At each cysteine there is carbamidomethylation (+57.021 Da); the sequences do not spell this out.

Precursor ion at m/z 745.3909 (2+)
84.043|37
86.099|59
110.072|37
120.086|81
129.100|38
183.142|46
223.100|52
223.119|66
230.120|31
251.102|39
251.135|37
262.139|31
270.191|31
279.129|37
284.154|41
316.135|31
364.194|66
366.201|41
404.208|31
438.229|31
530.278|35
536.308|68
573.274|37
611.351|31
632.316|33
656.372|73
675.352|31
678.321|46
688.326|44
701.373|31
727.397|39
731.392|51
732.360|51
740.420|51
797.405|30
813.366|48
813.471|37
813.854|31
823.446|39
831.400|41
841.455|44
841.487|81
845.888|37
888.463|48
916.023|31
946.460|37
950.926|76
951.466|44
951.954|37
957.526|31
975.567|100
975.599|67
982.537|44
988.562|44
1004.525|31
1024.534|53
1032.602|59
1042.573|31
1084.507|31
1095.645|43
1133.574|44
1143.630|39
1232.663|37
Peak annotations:
* 86.099 = Imm-L/I
* 573.274 = b5
* 675.352 = y6
* 701.373 = b6
* 797.405 = b7-H2O
* 946.460 = b8
* 1004.525 = y9
* 1133.574 = y10
Best hit: WLGESKNMVVNGR (favoured, 65%); something else (outside chance, 35%)
Measured neutral mass: 1488.767 Da

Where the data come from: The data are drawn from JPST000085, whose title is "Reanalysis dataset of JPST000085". Sample species: Homo sapiens. Experimental condition: strain: 585A1 induced pluripotent stem cell line; material: cells. The proteins were cleaved with trypsin. Instrument for these spectra: TripleTOF 5600.